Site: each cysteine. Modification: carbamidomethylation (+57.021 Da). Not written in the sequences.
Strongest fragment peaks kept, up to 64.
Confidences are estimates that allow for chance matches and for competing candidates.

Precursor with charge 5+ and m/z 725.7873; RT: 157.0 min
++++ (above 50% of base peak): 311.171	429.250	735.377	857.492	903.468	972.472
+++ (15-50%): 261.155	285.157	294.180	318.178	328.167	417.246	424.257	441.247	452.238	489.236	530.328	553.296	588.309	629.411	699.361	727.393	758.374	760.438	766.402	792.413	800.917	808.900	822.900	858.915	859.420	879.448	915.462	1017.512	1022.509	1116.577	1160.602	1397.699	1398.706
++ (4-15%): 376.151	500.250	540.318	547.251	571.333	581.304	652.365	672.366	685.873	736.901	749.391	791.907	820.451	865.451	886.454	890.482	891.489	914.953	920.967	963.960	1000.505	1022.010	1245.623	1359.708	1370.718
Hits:
* LPYDPIKDFAPITEVASVPNVLEVNPAFAQQNK [highly likely, 90%]
Modified residues: none
Calculated mass: 3623.8875 Da
Mass error: +3.5 ppm
Backbone bonds with an ion: 12 of 32
Protein match: Extra-cytoplasmic Solute Receptor protein (bug, Q1LIK9)
Residues: 112-144
Taxon: Cupriavidus metallidurans
Neutral mass: 3623.900 Da
Order not fixed by the main ion series: L1-D4, P5-I6, K7-A10, P11-I12, T13-E14, V15-L22, P26-A27, A29-Q31, N32-K33
Fragment matches: FAPI internal 429.250; y6 735.377; y8 903.468; VPN internal 311.171; b14++ 800.917; PNVLE internal 553.296; b10 1160.602; y5 588.309; y9 1017.512; y8++ 452.238; b13-H2O++ 727.393; PNVL internal 424.257; b4 489.236; b6 699.361; y2 261.155; b14-NH3++ 792.413; y10 1116.577; PNVLEV internal 652.365; b14-H2O++ 791.907; y8-NH3 886.454; b12 1370.718; PYD internal 376.151; y11 1245.623; b12++ 685.873; b17-NH3++ 920.967; y4-NH3 500.250

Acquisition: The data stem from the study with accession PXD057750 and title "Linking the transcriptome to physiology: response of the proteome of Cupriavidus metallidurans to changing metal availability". This sample is of Cupriavidus metallidurans CH34 origin. Sample conditions: medium: Tris-buffered mineral salt medium with sodium gluconate. Proteolysis: trypsin. Instrument: Orbitrap Exploris 480; fragmentation: HCD.